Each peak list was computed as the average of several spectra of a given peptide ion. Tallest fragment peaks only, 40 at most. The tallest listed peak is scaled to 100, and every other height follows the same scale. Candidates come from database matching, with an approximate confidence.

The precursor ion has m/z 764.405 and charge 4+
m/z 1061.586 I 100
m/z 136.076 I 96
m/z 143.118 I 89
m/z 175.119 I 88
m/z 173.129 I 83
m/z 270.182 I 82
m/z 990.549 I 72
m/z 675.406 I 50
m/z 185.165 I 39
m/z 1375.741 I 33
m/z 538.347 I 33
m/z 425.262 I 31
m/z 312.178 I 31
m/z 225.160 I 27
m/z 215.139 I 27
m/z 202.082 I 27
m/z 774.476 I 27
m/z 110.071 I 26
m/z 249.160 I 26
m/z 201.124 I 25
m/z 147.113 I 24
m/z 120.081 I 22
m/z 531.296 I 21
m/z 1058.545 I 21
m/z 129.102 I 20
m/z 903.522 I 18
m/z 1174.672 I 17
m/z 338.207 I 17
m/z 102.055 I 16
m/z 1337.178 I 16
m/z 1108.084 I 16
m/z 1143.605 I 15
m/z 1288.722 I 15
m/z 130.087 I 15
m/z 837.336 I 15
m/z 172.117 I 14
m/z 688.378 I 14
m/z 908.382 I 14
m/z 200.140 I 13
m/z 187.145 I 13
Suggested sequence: VAVIGGGNTAVEEALYLSNIASEVHLIHR + a sodium ion in place of a proton (+21.982 Da) (site open)
Est. probability: 99%
Protein's organism: Escherichia coli
Explained peaks: immonium E = 102.055, immonium H = 110.071, immonium Y = 136.076, a2 = 143.118, int(LS-CO) = 173.129, y1 = 175.119, int(LS) = 201.124, int(SN) = 202.082, b3 = 270.182, y2 = 312.178, y5^2 = 338.207, y3 = 425.262, y9^2 = 531.296, y4 = 538.347, y5 = 675.406, y12^2 = 688.378, y6 = 774.476, y7 = 903.522, y8 = 990.549, y18^2 = 1058.545, y9 = 1061.586, y19^2 = 1108.084, y20^2 = 1143.605, y10 = 1174.672, y11 = 1288.722, y12 = 1375.741

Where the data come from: Taxonomy: Escherichia coli. These are HCD spectra.